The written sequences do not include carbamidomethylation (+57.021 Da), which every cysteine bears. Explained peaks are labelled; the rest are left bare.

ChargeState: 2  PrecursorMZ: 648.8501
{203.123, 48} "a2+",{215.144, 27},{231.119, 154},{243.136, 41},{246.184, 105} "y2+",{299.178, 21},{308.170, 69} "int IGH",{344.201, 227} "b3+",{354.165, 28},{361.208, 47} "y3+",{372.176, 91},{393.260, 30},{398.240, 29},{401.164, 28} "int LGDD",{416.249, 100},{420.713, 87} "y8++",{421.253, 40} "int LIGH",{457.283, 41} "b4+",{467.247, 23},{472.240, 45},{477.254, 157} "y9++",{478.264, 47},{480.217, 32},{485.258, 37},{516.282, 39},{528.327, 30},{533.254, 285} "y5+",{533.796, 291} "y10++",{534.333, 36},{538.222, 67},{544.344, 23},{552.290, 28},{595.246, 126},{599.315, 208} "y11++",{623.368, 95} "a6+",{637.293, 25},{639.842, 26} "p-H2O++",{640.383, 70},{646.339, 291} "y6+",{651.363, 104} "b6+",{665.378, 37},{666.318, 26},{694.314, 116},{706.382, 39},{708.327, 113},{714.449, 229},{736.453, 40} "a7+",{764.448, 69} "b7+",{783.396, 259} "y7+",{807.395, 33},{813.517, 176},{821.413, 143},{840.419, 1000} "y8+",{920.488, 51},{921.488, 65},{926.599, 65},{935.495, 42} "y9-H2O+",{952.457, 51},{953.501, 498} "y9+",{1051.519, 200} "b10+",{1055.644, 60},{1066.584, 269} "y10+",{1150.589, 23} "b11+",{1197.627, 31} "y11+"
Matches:
1) VMLIGHLGDDVK - almost certain, 99%
Calculated monoisotopic mass: 1295.6908 Da
Error: -3.9 ppm
Matched intensity: 66%
Backbone bonds with an ion: 10 of 11
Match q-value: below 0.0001
Precursor neutral mass: 1295.686 Da
Order not fixed by the main ion series: G8-D9

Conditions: The analysed material came from Flavobacterium sp. F52. Sample details: strain: DSM2064 (UW101); material: whole cells; medium: minimal A medium with xyloglucan. Proteins were subjected to digestion with trypsin. For these measurements the instrument was Orbitrap Fusion.